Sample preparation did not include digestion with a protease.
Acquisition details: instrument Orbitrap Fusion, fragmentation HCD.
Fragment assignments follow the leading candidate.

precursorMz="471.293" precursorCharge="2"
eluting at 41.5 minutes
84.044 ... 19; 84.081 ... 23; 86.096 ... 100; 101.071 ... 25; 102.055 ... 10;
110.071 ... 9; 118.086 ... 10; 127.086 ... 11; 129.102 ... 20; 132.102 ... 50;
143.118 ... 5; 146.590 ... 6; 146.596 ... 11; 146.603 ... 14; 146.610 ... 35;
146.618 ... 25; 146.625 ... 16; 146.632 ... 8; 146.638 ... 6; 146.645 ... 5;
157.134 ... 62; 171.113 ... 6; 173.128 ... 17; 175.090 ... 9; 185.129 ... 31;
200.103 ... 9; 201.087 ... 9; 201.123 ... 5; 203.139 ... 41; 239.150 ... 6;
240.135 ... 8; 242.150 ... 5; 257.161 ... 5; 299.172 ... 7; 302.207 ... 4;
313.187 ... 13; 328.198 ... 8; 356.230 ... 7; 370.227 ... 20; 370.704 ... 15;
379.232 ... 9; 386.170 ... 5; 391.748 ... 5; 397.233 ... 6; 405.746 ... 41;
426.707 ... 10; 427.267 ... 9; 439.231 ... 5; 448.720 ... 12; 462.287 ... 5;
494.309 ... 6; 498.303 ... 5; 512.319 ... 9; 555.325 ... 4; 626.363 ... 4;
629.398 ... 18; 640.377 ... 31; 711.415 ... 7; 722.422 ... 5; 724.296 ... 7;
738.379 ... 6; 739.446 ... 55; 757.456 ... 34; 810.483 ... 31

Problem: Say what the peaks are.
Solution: y1 +L at 132.102; y2 +A at 203.139; y3 +V at 302.207; y6 +KAQ at 629.398; y7 +Q at 757.456; y7^2 at 379.232; b2 +AL at 185.129; b3 +Q at 313.187; b5 +KA at 512.319; b6 +Q at 640.377; b7 +V at 739.446; b7^2 at 370.227; b8 +A at 810.483; b8^2 at 405.746; b5-H2O at 494.309; b7-NH3 at 722.422; b8-NH3^2 at 397.233; a2 at 157.134; p-H2O^2 at 462.287; internal-VA-CO at 143.118; internal-VA at 171.113; internal-AQ at 200.103; internal-LQ at 242.150; internal-QK at 257.161; internal-AQV at 299.172; internal-QKA at 328.198; internal-KAQV at 427.267; imm. Q-NH3 at 84.044; imm. K-NH3 at 84.081; imm. L/I at 86.096; imm. Q at 101.071

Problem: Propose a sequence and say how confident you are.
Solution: ALQKAQVAL
Probability: 0.99
Competing matches: none found